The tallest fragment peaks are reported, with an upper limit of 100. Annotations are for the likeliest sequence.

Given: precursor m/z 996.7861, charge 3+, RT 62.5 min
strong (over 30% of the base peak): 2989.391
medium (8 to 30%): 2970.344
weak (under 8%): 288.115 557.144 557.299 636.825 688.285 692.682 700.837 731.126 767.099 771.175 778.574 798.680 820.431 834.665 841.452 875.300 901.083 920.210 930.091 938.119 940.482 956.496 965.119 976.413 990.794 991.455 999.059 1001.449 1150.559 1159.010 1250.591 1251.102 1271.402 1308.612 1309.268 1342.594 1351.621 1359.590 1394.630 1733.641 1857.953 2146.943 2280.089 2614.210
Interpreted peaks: b3+ 288.12; y5+ 557.30; b15++ 688.29; y13++ 700.84; y8+ 841.45; y27+++ 901.08; y28+++ 930.09; y9+ 956.50; precursor-H2O+++ 990.79; y24++ 1250.59; y24++ isotope 1251.10; y27-NH3++ 1342.59; y28++ 1394.63; y26+ 2614.21
Match: EASSGGGGSSSNFHINVEESVDGQVVSSHK
Match confidence: 90%
Modified residues: none | Formula: C122H190N38O50 | Matched intensity: 15% | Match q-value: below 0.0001 | From protein: Keratin, type I cytoskeletal 15 (KRT15, P19012) | Protein's organism: Homo sapiens

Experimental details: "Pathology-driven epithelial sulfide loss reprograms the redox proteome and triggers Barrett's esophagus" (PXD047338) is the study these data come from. Organism: Homo sapiens. The sample: material: esophageal biopsy. Enzyme: trypsin. Spectra from timsTOF Pro 2.